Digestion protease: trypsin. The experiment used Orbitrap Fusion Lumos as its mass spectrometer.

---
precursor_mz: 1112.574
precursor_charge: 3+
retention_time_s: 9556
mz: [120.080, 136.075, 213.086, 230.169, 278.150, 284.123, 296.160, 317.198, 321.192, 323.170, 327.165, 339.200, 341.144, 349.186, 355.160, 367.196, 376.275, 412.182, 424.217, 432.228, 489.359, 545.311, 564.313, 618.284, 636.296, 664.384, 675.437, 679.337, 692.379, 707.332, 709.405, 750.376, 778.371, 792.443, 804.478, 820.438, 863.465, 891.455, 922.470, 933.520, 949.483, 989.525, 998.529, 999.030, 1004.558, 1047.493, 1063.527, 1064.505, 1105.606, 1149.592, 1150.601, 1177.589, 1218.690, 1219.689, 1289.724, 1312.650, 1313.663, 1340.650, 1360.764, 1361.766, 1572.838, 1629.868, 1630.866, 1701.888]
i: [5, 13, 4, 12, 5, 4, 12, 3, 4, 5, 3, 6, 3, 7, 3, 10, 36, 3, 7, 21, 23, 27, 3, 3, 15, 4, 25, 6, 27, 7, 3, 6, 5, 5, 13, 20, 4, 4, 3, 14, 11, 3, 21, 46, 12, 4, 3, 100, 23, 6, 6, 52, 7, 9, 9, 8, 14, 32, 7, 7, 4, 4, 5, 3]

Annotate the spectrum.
{"120.080": "imm(F)", "136.075": "imm(Y)", "213.086": "internal-PD", "230.169": "tag ion", "278.150": "internal-PPT-H2O", "284.123": "internal-PDA", "296.160": "internal-PPT", "317.198": "b1", "327.165": "internal-PTAG", "341.144": "internal-AGPD", "355.160": "internal-PDAA", "367.196": "internal-PPTA", "376.275": "y1", "424.217": "internal-PPTAG", "432.228": "b2", "489.359": "y2", "545.311": "b3", "664.384": "a4", "675.437": "y3", "692.379": "b4", "792.443": "a5", "804.478": "y4", "820.438": "b5", "933.520": "y5", "949.483": "b6", "989.525": "y17-H2O²⁺", "998.529": "y17²⁺", "999.030": "y17²⁺ isotope", "1004.558": "y6", "1064.505": "b7", "1105.606": "y7", "1149.592": "a8", "1150.601": "a8 isotope", "1177.589": "b8", "1218.690": "y8", "1219.689": "y8 isotope", "1289.724": "y9", "1312.650": "a9", "1313.663": "y22-H2O²⁺", "1340.650": "b9", "1360.764": "y10", "1361.766": "y10 isotope", "1572.838": "y12", "1629.868": "y13", "1630.866": "y13 isotope"}

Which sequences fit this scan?
(+229.16)-SDLFQEDLYPPTAGPDAALTAEEWLK(+229.16) (prob. 99%)

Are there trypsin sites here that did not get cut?
Missed cleavages: none.

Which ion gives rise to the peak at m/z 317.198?
m/z 317.198 represents b1, namely the first residue (S), charge 1+.

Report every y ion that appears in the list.
y1, y2, y3, y4, y5, y6, y7, y8, y9, y10, y12, y13 and y17.